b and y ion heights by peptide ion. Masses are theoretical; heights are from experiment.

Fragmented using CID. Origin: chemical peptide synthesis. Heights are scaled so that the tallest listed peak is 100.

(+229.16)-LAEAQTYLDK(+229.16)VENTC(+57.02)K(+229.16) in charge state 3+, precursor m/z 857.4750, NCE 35
343.254(13) <b1+>
376.276(7) <y1+>
414.291(8) <b2+>
536.306(9) <y2+>
543.334(21) <b3+>
614.371(9) <b4+>
637.354(9) <y3+>
668.887(100) <y7++>
726.400(12) <y8++>
742.430(13) <b5+>
751.397(24) <y4+>
782.942(8) <y9++>
796.458(23) <b10++>
843.477(10) <b6+>
845.993(11) <b11++>
864.474(5) <y10++>
880.440(22) <y5+>
910.514(18) <b12++>
914.998(15) <y11++>
967.535(15) <b13++>
979.027(5) <y12++>
979.508(19) <y6+>
1006.541(9) <b7+>
1014.545(17) <y13++>
1018.059(7) <b14++>
1079.067(19) <y14++>
1098.075(8) <b15++>
1114.585(48) <y15++>
1119.625(7) <b8+>
1234.652(54) <b9+>
1336.766(6) <y7+>
1451.793(3) <y8+>
1564.877(2) <y9+>
1591.910(1) <b10+>
1727.940(1) <y10+>

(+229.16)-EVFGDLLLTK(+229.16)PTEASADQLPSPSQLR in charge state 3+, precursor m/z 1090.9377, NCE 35
344.193(1) <y6++>
359.213(4) <b1+>
392.719(1) <y7++>
416.262(1) <y3+>
458.281(10) <b2+>
503.294(1) <y4+>
513.291(1) <y9++>
570.804(3) <y10++>
600.346(8) <y5+>
605.350(7) <b3+>
649.839(1) <y12++>
662.371(5) <b4+>
685.357(2) <y13++>
687.378(4) <y6+>
749.878(1) <y14++>
777.398(42) <b5+>
784.431(34) <y7+>
787.982(36) <b10++>
800.402(4) <y15++>
836.508(4) <b11++>
848.929(5) <y16++>
887.032(4) <b12++>
890.482(19) <b6+>
897.515(14) <y8+>
951.553(28) <b13++>
987.072(13) <b14++>
1003.566(22) <b7+>
1025.574(83) <y9+>
1027.558(27) <y17++>
1030.588(14) <b15++>
1066.106(14) <b16++>
1078.081(13) <y18++>
1116.650(16) <b8+>
1123.620(100) <b17++>
1134.624(18) <y19++>
1140.601(16) <y10+>
1187.649(18) <b18++>
1191.166(12) <y20++>
1211.638(7) <y11+>
1217.698(10) <b9+>
1244.191(20) <b19++>
1247.708(39) <y21++>
1292.717(2) <b20++>
1298.670(15) <y12+>
1305.221(4) <y22++>
1333.732(14) <y23++>
1336.233(4) <b21++>
1369.707(16) <y13+>
1384.760(3) <b22++>
1407.266(20) <y24++>
1428.276(2) <b23++>
1456.800(10) <y25++>
1498.750(6) <y14+>
1548.847(10) <b25++>
1574.956(7) <b10+>
1599.797(4) <y15+>
1696.850(36) <y16+>
1773.056(1) <b12+>
1973.136(1) <b14+>

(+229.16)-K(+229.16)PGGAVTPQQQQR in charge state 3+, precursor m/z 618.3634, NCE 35
175.119(1) <y1+>
280.151(29) <y4++>
294.218(34) <b1++>
303.178(4) <y2+>
342.744(2) <b2++>
371.255(6) <b3++>
392.707(21) <y6++>
399.766(9) <b4++>
431.236(6) <y3+>
435.284(54) <b5++>
443.230(8) <y7++>
484.818(57) <b6++>
492.765(3) <y8++>
528.283(2) <y9++>
535.342(100) <b7++>
556.794(8) <y10++>
559.295(20) <y4+>
583.869(4) <b8++>
585.305(3) <y11++>
587.428(45) <b1+>
633.831(15) <y12++>
647.898(16) <b9++>
684.481(4) <b2+>
687.353(7) <y5+>
711.927(18) <b10++>
741.502(2) <b3+>
775.956(19) <b11++>
784.406(84) <y6+>
798.524(2) <b4+>
839.986(21) <b12++>
869.561(5) <b5+>
885.454(29) <y7+>
968.629(8) <b6+>
984.522(9) <y8+>
1055.559(3) <y9+>
1069.677(12) <b7+>
1112.581(2) <y10+>
1169.602(2) <y11+>
1266.655(28) <y12+>

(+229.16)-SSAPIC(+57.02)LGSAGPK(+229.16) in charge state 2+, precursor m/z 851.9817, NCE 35
317.202(14) <b1+>
373.224(1) <y6++>
376.276(29) <y1+>
404.234(33) <b2+>
429.766(3) <y7++>
473.328(37) <y2+>
475.271(60) <b3+>
509.781(1) <y8++>
530.350(54) <y3+>
572.324(10) <b4+>
601.387(27) <y4+>
614.850(4) <y10++>
650.368(1) <y11++>
685.408(30) <b5+>
688.419(21) <y5+>
745.441(65) <y6+>
845.439(1) <b6+>
858.525(13) <y7+>
958.523(26) <b7+>
1015.544(17) <b8+>
1018.555(43) <y8+>
1102.576(21) <b9+>
1131.639(6) <y9+>
1173.614(26) <b10+>
1228.692(100) <y10+>
1230.635(30) <b11+>
1299.729(12) <y11+>
1327.688(2) <b12+>
1386.761(13) <y12+>

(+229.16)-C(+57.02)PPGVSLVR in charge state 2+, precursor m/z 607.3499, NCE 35
175.119(3) <y1+>
274.187(1) <y2+>
364.227(2) <y7++>
387.271(2) <y3+>
390.201(47) <b1+>
412.753(4) <y8++>
474.303(3) <y4+>
487.254(3) <b2+>
573.372(4) <y5+>
584.306(6) <b3+>
630.393(3) <y6+>
641.328(5) <b4+>
727.446(7) <y7+>
740.396(8) <b5+>
824.499(100) <y8+>
827.428(9) <b6+>
940.512(10) <b7+>
1039.581(14) <b8+>

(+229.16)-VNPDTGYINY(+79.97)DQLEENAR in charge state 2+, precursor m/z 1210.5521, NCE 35
360.199(5) <y3+>
443.282(44) <b2+>
489.242(15) <y4+>
540.334(4) <b3+>
618.284(14) <y5+>
655.361(100) <b4+>
722.809(1) <y11++>
731.368(10) <y6+>
756.409(15) <b5+>
804.341(1) <y12++>
813.430(11) <b6+>
832.851(1) <y13++>
859.427(90) <y7+>
883.375(1) <y14++>
940.889(3) <y15++>
974.454(12) <y8+>
976.494(28) <b7+>
989.415(4) <y16++>
1046.436(6) <y17++>
1089.578(30) <b8+>
1217.483(5) <y9+>
1331.526(33) <y10+>
1444.610(25) <y11+>
1446.650(10) <b10+>
1561.677(69) <b11+>
1607.674(11) <y12+>
1664.695(23) <y13+>
1689.736(7) <b12+>
1765.743(77) <y14+>
1802.820(6) <b13+>
1880.770(11) <y15+>
1931.863(14) <b14+>
1977.823(42) <y16+>

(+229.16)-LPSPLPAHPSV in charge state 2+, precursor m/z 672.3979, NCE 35
205.118(1) <y2+>
302.171(33) <y3+>
343.254(27) <b1+>
439.230(5) <y4+>
440.307(2) <b2+>
501.274(2) <y10++>
510.267(2) <y5+>
521.816(100) <b8++>
527.339(6) <b3+>
570.342(11) <b9++>
607.320(25) <y6+>
613.858(36) <b10++>
624.392(3) <b4+>
737.476(70) <b5+>
817.457(5) <y8+>
834.529(2) <b6+>
904.489(3) <y9+>
905.566(64) <b7+>
1001.541(37) <y10+>
1042.625(87) <b8+>

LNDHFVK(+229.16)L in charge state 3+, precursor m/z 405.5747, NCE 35
132.102(8) <y1+>
228.134(4) <b2+>
245.184(1) <y2++>
314.148(4) <b5++>
343.161(2) <b3+>
363.682(10) <b6++>
368.252(14) <y4++>
436.781(4) <y5++>
480.220(4) <b4+>
489.360(38) <y2+>
494.295(33) <y6++>
542.311(100) <b7++>
551.316(41) <y7++>
588.428(4) <y3+>
627.289(2) <b5+>
726.357(1) <b6+>

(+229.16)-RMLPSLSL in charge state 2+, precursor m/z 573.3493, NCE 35
219.134(7) <y2+>
332.218(1) <y3+>
364.228(3) <b4++>
386.271(6) <b1+>
407.744(10) <b5++>
464.286(28) <b6++>
507.802(78) <b7++>
516.303(100) <y5+>
517.312(66) <b2+>
629.387(7) <y6+>
630.396(28) <b3+>
760.427(2) <y7+>
814.481(7) <b5+>
927.565(12) <b6+>
1014.597(3) <b7+>